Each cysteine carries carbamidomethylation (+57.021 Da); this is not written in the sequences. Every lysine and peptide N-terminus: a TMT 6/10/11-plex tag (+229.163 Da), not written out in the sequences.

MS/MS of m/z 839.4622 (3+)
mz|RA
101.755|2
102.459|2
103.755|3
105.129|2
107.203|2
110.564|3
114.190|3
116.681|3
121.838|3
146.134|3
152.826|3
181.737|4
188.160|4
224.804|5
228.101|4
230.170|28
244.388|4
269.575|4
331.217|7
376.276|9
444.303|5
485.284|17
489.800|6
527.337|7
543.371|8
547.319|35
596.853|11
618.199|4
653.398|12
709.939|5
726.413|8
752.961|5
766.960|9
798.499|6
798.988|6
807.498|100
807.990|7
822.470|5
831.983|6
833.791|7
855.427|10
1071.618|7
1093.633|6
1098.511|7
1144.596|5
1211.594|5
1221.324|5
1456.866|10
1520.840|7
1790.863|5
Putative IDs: {"YIKDDVILNEPSADAPAAR": "probable, 90%"}
Modified residues: only the fixed ones | Theoretical neutral mass: 2515.3688 Da | Share of listed intensity explained: 37% | Bonds covered: 8 of 18 | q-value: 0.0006 | From protein: Integral membrane protein 2 (ITM2B, A0ABI7ZB15) | Location: 93-111 | Organism: Felis catus
Matched peaks: whole tag 230.17, y5 485.28, b4 2+ 489.80, b5 2+ 547.32, b6 2+ 596.85, b7 2+ 653.40, b8 2+ 709.94, b9 2+ 766.96, b10-H2O 2+ 822.47, precursor-NH3 3+ 833.79, y9 855.43, b5 1093.63, y11 1098.51, y12 1211.59

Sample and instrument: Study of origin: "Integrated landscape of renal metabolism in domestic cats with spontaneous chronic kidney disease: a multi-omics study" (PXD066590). Sample source (organism): Felis catus. Experimental condition: material: kidney medulla. Proteolysis was carried out with trypsin. Instrument used: Orbitrap Fusion Lumos.